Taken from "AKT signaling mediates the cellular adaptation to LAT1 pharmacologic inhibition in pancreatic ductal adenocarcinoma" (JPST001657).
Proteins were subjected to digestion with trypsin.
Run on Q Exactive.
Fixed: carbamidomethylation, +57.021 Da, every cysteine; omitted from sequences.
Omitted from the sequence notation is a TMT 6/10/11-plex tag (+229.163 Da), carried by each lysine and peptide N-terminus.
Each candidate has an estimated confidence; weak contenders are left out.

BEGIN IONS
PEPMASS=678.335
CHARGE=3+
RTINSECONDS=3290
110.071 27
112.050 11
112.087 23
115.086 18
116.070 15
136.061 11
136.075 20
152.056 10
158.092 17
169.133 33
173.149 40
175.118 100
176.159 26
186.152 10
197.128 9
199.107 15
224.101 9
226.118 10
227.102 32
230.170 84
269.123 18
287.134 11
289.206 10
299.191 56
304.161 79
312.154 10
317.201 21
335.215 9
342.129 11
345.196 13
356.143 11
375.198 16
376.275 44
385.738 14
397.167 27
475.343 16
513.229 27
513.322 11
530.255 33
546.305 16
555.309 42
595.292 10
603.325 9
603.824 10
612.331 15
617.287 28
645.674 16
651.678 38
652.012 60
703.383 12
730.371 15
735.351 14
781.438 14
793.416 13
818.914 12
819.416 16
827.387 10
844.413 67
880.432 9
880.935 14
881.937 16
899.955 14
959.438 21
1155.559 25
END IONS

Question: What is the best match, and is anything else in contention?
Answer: S(ph)PVREPVDNLSPEER
Estimated confidence: 0.99

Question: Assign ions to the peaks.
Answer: 112.09 immonium R-NH3, 158.09 y1-NH3, 175.12 y1, 230.17 cleaved tag, 287.13 y2-NH3, 304.16 y2, 312.15 internal-PVD, 356.14 internal-PEE, 375.20 b4(2+), 397.17 b1, 513.23 y4-NH3, 530.26 y4, 546.31 b8-H3PO4(2+), 595.29 b8(2+), 603.33 b9-H3PO4(2+), 603.82 b9-H3PO4(2+) M+1, 617.29 y5, 645.67 precursor-H3PO4(3+), 703.38 b11-H3PO4(2+), 730.37 y6, 818.91 y14(2+), 819.42 y14(2+) M+1, 827.39 y7-NH3, 844.41 y7, 959.44 y8, 1155.56 y10

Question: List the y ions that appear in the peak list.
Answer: y1, y2, y4, y5, y6, y7, y8, y10 and y14.

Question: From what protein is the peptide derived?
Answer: Probable RNA-binding protein 23 (RBM23, Q86U06), residues 149 to 163.

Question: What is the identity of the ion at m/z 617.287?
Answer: m/z 617.287 is due to y5, that is, the last 5 residues (SPEER), charge 1+.

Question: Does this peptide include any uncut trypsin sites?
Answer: Number missed: 1, directly after R4.